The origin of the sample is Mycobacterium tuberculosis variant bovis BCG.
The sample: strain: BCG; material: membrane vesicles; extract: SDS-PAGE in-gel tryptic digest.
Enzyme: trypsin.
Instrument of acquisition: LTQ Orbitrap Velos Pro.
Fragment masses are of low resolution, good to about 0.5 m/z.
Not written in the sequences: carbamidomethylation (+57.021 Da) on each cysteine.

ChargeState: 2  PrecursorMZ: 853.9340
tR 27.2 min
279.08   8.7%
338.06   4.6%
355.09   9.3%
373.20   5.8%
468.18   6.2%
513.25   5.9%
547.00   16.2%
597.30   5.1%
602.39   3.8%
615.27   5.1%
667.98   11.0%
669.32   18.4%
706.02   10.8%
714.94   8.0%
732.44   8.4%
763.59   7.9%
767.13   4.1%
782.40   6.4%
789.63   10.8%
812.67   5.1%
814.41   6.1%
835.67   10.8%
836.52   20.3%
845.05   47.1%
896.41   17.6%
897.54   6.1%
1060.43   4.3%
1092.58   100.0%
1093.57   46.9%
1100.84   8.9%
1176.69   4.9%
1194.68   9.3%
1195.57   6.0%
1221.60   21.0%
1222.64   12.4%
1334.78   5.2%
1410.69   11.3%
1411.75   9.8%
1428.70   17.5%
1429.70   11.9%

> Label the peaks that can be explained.
y2 = 279.08; b3-H2O = 355.09; b3 = 373.20; b4-H2O = 468.18; y4 = 513.25; y9^2 = 547.00; b5-H2O = 597.30; y10-H2O^2 = 602.39; b5 = 615.27; y11^2 = 667.98; y5 = 669.32; b12-H2O^2 = 706.02; b12^2 = 714.94; y12^2 = 732.44; b13^2 = 763.59; y6 = 782.40; y13^2 = 789.63; precursor-H2O^2 = 845.05; y7 = 896.41; y7 13C = 897.54; y9 = 1092.58; y9 13C = 1093.57; b10-H2O = 1176.69; b10 = 1194.68; b10 13C = 1195.57; y10 = 1221.60; y10 13C = 1222.64; y11 = 1334.78; b12-H2O = 1410.69; b12-H2O 13C = 1411.75; b12 = 1428.70; b12 13C = 1429.70

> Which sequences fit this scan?
- ENEIEPVNIRPHPY	very high

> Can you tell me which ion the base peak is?
What appears at m/z 1092.58 is y9, namely the last 9 residues (PVNIRPHPY), charge 1+.

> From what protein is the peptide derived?
Glutamine synthetase (glnA1, P9WN39), residues 457 to 470.